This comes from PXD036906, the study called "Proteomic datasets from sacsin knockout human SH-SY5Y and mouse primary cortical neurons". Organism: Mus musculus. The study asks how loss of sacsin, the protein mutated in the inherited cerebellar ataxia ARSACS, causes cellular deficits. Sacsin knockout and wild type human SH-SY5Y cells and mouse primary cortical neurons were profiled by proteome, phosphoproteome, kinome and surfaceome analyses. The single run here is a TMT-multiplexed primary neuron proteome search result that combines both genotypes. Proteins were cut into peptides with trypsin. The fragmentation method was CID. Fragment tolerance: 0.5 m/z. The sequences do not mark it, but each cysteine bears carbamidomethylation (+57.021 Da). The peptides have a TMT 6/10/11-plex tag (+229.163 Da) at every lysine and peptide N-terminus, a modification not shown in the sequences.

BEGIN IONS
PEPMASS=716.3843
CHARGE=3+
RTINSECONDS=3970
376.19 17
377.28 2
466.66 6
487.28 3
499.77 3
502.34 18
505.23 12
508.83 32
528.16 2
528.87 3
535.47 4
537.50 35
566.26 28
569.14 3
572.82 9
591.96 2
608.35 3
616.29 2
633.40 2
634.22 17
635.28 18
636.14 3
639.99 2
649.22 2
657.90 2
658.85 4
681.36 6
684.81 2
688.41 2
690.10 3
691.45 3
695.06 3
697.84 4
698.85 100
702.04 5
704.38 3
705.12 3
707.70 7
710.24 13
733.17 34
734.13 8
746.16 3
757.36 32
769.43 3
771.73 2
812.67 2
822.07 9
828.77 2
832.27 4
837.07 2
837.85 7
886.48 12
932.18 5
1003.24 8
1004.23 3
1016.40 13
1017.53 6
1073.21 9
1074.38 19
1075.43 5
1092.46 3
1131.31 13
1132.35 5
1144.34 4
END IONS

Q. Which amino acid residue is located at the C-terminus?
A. K, lysine.

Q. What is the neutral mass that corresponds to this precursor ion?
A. Evaluating 3 × (m/z − 1.00728) gives 2146.131 Da.

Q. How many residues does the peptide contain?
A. Residues: 17.

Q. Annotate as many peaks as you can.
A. y1 = 376.19, y1 iso1 = 377.28, b8++ = 502.34, y2 = 505.23, y7++ = 508.83, y8++ or b9++ = 537.50, b10++ = 566.26, y9++ = 572.82, y10++ = 608.35, y3 = 634.22, b13-H2O++ = 698.85, parent-H2O+++ = 710.24, y4 = 733.17, y4 iso1 = 734.13, b6 = 746.16, b14++ = 757.36, b15++ = 822.07, y5 = 832.27, b16++ = 886.48, b7 = 932.18, b8 = 1003.24, b8 iso1 = 1004.23, y7 = 1016.40, y7 iso1 = 1017.53, y8 = 1073.21, b9 = 1074.38, b9 iso1 = 1075.43, b10 = 1131.31, b10 iso1 = 1132.35, y9 = 1144.34

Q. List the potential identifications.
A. DVGSSAWAAGPSVVEEK
Confidence in the match: high
Runners-up: none close